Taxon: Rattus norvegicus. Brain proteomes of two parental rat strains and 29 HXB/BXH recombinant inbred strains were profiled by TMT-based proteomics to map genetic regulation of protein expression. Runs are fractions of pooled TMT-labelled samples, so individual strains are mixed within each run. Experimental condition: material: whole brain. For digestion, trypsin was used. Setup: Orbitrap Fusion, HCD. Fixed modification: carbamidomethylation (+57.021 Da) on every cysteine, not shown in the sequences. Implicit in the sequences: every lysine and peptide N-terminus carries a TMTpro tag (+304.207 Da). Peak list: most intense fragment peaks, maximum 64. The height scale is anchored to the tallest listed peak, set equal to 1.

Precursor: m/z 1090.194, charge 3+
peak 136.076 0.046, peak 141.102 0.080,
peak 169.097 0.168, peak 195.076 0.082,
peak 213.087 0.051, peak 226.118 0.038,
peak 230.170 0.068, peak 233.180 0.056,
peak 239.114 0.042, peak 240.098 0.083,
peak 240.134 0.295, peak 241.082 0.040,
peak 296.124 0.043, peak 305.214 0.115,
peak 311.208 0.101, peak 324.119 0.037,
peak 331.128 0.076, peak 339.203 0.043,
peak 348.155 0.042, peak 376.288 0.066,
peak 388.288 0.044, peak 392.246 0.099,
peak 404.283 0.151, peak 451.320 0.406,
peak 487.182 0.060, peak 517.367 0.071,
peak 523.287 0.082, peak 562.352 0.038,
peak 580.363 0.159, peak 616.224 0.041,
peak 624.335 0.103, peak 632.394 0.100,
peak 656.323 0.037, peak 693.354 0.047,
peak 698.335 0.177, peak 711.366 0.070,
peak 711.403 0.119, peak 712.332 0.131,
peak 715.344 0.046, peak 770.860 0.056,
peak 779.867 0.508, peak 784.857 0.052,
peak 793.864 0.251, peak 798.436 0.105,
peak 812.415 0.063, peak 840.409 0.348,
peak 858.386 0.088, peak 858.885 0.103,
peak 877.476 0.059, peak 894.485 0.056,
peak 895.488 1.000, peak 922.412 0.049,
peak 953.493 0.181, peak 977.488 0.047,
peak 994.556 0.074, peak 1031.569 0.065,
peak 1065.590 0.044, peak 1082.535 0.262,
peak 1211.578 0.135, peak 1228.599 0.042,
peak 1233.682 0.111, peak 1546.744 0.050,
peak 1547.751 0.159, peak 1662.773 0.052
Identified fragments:
mz,ion
451.320,y1
580.363,y2
711.403,y3
798.436,y4
895.488,y5
994.556,y6
1065.590,y7
1233.682,y9
392.246,b1
523.287,b2
624.335,b3
711.366,b4
840.409,b5
953.493,b6
1082.535,b7
1211.578,b8
562.352,y2-H2O
877.476,y5-H2O
693.354,b4-H2O
812.415,a5
141.102,int PA-CO
169.097,int PA
226.118,int QP
240.134,int PAA
339.203,int PAAV
136.076,Y immonium
305.214,cleaved tag
Putative peptide: SMTSELEEM[Oxidation]EYEQQPAAVPSMEK (prob. 99%)
PTMs: oxidation on M9
Calculated mass: 3267.5482 Da
Share of listed intensity explained: 57%
Residues whose order the peaks leave open: M9-Q14, P15-A16